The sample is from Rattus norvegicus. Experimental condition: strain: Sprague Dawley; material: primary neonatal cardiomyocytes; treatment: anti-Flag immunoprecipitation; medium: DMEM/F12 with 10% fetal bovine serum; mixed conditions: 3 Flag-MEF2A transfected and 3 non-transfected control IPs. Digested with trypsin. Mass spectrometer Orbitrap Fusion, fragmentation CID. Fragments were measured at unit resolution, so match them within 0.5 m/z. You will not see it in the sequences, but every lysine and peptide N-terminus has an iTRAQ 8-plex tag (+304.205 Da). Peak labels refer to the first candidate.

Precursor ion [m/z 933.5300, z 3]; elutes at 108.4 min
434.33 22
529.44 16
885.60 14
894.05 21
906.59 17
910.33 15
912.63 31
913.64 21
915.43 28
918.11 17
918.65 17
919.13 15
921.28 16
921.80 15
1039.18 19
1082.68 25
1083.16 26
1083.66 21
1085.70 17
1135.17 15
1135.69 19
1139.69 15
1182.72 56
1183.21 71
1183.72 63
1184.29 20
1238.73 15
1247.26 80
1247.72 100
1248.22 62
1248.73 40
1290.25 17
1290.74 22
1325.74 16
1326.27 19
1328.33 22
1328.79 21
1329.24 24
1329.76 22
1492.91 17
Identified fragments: y(5) 529.44, y(9) 912.63, y(15) 1492.91, y(21)++ 1039.18, y(22)++ 1082.68, y(24)++ 1182.72, b(1) 434.33, b(6) 906.59, b(15)++ 894.05, b(19)++ 1085.70, b(20)++ 1135.17, y(12) or b(21)++ 1183.72, y(9) 13C 913.64
Best candidate: ESLSGQAATRPLVATVGLNVPASVR selected as M+1 [probable]
PTMs: only the fixed ones
Elemental formula: C114[13C]7H209N36[15N]O38
Calculated monoisotopic mass: 2796.5764 Da
Bond coverage: 9 of 24
From protein: Cytochrome b-c1 complex subunit Rieske, mitochondrial (Uqcrfs1, P20788)
Residues: 53-77
Taxon: Rattus norvegicus
Residues the ladder does not order: S2-L3, G5-Q6, A7-R10, P11-T15, G17-N19, P21-R25